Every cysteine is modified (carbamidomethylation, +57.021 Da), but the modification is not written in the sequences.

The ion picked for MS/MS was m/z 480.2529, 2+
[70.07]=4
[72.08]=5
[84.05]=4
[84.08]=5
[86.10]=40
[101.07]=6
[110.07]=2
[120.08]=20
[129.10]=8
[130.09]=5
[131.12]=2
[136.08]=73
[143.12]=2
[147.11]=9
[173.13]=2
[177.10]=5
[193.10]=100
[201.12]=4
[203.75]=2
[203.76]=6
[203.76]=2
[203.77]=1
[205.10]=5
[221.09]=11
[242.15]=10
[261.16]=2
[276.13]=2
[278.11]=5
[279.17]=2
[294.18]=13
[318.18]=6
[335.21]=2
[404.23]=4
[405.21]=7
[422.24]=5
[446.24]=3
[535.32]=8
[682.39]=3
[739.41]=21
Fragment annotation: 147.11 = y1, 294.18 = y2, 422.24 = y3, 535.32 = y4, 682.39 = y5, 739.41 = y6, 221.09 = b2, 278.11 = b3, 129.10 = y1-18, 130.09 = y1-17, 404.23 = y3-18, 405.21 = y3-17, 193.10 = a2, 177.10 = internal-GF-28, 205.10 = internal-GF, 242.15 = internal-LQ, 261.16 = internal-FL, 276.13 = internal-QF, 318.18 = internal-GFL, 446.24 = internal-GFLQ, 84.05 = imm(Q-17), 84.08 = imm(K-17), 86.10 = imm(L/I), 101.07 = imm(Q), 120.08 = imm(F), 136.08 = imm(Y)
Candidate sequences:
- GYGFLQFK - high
Elemental formula: C48H66N10O11
Matched intensity: 91%
Cleavages seen: 6 of 7
Stretches of unproven order: G1-Y2

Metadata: The peptides result from digestion with trypsin. For these measurements the instrument was Q Exactive.